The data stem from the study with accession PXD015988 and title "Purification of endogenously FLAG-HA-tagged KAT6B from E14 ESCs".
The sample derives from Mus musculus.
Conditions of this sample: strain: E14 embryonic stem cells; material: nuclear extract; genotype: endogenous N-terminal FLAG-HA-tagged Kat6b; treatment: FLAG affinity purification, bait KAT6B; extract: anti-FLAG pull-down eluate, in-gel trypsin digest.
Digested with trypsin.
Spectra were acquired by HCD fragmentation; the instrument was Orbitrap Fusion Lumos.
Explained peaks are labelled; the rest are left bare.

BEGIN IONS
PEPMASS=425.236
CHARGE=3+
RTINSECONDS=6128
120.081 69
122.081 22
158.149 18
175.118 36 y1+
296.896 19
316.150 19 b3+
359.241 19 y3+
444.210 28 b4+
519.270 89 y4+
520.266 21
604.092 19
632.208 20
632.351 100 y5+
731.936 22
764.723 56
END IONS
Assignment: SDLQVVLC[+57.0215]AIR
Confidence: high
Next best: none found
Molecular formula: C54H96N16O17S
Intensity explained: 52%
Protein: URB2 ribosome biogenesis 2 homolog (S. cerevisiae) (Urb2, E9Q7L1)
Position in protein: 1262-1272